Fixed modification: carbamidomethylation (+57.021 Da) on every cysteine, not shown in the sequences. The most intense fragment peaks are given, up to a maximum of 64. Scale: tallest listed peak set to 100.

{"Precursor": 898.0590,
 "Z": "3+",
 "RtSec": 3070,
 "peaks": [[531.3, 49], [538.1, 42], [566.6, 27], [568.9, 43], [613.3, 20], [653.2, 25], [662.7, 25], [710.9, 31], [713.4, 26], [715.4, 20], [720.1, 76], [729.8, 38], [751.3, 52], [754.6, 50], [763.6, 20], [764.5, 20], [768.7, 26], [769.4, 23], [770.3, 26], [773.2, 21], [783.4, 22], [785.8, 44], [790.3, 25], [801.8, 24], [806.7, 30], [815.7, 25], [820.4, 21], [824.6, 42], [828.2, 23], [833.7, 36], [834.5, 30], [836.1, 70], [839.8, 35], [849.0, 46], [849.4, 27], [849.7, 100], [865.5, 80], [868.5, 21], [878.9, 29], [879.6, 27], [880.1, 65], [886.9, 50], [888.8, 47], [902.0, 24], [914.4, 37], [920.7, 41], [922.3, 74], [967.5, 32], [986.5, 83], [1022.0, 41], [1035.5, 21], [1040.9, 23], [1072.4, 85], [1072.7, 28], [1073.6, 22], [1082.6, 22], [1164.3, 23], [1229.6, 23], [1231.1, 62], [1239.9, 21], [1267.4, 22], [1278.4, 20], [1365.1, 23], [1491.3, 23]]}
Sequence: CATSETAQADSDSATSQLHAANADAAK, probability 90%
Modified residues: only the fixed ones; Elemental formula: C105H170N34O47S; Calculated mass: 2691.1678 Da; Precursor mass error: -4.7 ppm; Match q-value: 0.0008; Protein match: COPI associated protein (AB1Y20_019011, A0AB34JTX7); Protein positions: 136-162; Measured neutral mass: 2691.155 Da; Order taken from the database: C1-A2, T3-E5, S11-L18, H19-K27
Peak identities:
mz,ion
849.7,b8
868.5,y9
886.9,y18²⁺
920.7,b9
986.5,y20²⁺
1022.0,y21²⁺
1035.5,b10
1072.7,y22²⁺
1231.1,y25²⁺

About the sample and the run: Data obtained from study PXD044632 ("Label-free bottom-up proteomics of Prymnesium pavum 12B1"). The biological material was derived from Prymnesium parvum. Sample conditions: strain: 12B1; material: lyophilized cell pellet; extract: tryptic peptides (urea/SDS lysate). The protease here was trypsin. Mass spectrometer: Orbitrap Fusion. Fragmentation method: CID. Fragment m/z values are accurate only to about 0.5.